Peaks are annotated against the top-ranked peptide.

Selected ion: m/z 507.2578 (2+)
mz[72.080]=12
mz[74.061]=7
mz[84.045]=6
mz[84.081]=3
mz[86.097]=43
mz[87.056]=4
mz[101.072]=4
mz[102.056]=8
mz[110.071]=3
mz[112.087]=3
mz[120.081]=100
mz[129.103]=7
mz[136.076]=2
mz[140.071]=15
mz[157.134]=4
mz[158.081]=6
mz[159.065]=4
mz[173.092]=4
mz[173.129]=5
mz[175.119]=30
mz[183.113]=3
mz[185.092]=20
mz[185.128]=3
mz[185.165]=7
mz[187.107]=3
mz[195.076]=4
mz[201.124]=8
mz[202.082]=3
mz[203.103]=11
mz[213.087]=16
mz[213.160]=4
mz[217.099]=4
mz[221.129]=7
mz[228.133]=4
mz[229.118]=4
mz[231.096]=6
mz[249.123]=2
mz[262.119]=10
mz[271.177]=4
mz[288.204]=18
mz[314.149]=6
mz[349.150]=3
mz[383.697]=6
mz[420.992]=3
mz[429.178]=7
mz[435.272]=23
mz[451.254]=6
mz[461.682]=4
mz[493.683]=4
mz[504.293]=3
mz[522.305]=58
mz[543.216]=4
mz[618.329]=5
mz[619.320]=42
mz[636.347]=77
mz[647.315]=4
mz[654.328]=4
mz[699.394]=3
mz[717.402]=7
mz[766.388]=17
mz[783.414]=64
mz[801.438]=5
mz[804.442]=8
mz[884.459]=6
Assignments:
* 175.119 = y1
* 288.204 = y2
* 435.272 = y3
* 522.305 = y4
* 636.347 = y5
* 783.414 = y6
* 884.459 = y7
* 231.096 = b2
* 271.177 = y2-NH3
* 504.293 = y4-H2O
* 619.320 = y5-NH3
* 766.388 = y6-NH3
* 383.697 = y6-NH3^2
* 213.087 = b2-H2O
* 102.056 = a1
* 203.103 = a2
* 202.082 = NS internal
* 221.129 = TF-CO internal
* 249.123 = TF internal
* 262.119 = FN internal
* 349.150 = FNS internal
* 74.061 = imm. T
* 84.045 = imm. E-H2O
* 86.097 = imm. L/I
* 87.056 = imm. N
* 112.087 = imm. R-NH3
* 120.081 = imm. F
Candidate: ETFNSFLR
Chance of being right: 99%
Monoisotopic mass: 1012.4978 Da
Precursor error: +3.2 ppm
Cleavages seen: 7 of 7
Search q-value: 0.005
Protein match: Sorting nexin-17 (SNX17, Q15036)
Position in protein: 96-103
Species: Homo sapiens
Observed mass: 1012.501 Da
Order not fixed by the main ion series: none

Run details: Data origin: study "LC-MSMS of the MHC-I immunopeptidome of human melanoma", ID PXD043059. The biological material was derived from Homo sapiens. Recorded for this sample: extract: MHC class I immunoprecipitated peptides. The peptides were not produced by a protease digestion step. For these measurements the instrument was orbitrap.